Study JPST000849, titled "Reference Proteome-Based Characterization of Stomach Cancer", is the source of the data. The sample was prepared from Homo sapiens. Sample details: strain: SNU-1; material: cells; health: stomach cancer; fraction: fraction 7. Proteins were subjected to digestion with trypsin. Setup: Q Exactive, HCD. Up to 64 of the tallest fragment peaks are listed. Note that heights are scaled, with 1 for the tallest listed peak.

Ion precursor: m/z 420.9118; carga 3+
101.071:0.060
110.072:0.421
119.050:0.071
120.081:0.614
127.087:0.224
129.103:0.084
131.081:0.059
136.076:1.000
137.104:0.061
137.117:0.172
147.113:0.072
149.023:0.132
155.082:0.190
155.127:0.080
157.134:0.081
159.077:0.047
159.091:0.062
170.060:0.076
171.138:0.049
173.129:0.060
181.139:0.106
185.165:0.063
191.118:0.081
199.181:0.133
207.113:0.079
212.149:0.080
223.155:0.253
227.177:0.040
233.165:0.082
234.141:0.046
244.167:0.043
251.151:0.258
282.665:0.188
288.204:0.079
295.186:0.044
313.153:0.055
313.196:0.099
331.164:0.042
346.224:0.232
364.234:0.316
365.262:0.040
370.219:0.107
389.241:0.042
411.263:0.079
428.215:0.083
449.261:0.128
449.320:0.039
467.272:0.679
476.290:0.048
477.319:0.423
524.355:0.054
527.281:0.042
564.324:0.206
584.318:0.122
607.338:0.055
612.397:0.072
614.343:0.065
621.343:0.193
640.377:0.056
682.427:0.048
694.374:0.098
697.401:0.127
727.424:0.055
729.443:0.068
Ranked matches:
* HLLLYGPPGTGK[+8.0142], 0.90
* HILLYGPPGTGK[+8.0142], 0.05
Leucine and isoleucine cannot be told apart here.
PTMs: a heavy SILAC label on K12; Chemical formula: C53[13C]6H93N13[15N]2O15; Calculated mass: 1259.7118 Da; Explained intensity: 67%
Interpreted peaks (best match):
  155.127 y1+
  212.149 y2+
  313.196 y3+
  370.219 y4+
  467.272 y5+
  234.141 y5++
  564.324 y6+
  282.665 y6++
  621.343 y7+
  251.151 b2+
  364.234 b3+
  477.319 b4+
  640.377 b5+
  697.401 b6+
  137.117 y1-H2O+
  295.186 y3-H2O+
  449.261 y5-H2O+
  346.224 b3-H2O+
  223.155 a2+
  449.320 a4+
  127.087 internal GP-CO
  131.081 internal GT-CO
  155.082 internal GP
  159.077 internal GT
  199.181 internal LL-CO
  227.177 internal LL
  313.153 internal PGTG
  110.072 immonium H
  136.076 immonium Y